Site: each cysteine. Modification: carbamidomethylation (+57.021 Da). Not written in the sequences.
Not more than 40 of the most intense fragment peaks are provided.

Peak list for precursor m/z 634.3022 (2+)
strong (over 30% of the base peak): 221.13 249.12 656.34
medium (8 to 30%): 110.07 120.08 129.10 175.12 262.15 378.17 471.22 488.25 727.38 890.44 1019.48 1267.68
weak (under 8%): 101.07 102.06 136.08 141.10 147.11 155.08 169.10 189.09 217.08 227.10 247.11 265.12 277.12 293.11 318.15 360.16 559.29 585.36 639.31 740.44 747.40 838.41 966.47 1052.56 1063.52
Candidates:
- TFEYAPAPESR - 0.99
Modifications: none; Theoretical neutral mass: 1266.5881 Da; Mass error: +1.4 ppm; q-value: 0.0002; Source protein: Aldehyde dehydrogenase AldA (aldA, A0ABY3YZF7); Position in protein: 2-12; Order not fixed by the main ion series: T1-F2, P8-E9
Fragment matches: y1 at 175.12 | y2 at 262.15 | y4 at 488.25 | y5 at 559.29 | y6 at 656.34 | y7 at 727.38 | y8 at 890.44 | y9 at 1019.48 | b2 at 249.12 | b3 at 378.17 | y4-NH3 at 471.22 | y6-NH3 at 639.31 | b3-H2O at 360.16 | a2 at 221.13 | int. AP-CO at 141.10 | int. AP at 169.10 | int. ES-CO at 189.09 | int. ES at 217.08 | int. PE at 227.10 | int. EY-CO at 265.12 | int. FE at 277.12 | int. EY at 293.11 | imm(E) at 102.06 | imm(F) at 120.08 | imm(Y) at 136.08

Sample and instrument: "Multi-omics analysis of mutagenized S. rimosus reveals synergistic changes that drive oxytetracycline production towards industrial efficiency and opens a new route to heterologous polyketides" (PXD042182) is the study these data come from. The sample originates from Streptomyces rimosus subsp. rimosus. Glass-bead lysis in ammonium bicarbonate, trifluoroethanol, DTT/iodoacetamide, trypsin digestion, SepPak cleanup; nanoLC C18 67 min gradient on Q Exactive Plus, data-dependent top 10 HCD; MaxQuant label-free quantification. Recorded for this sample: material: cells. The protein sample was treated with trypsin for digestion. The software merged each recognised isotope cluster into one peak at charge 1.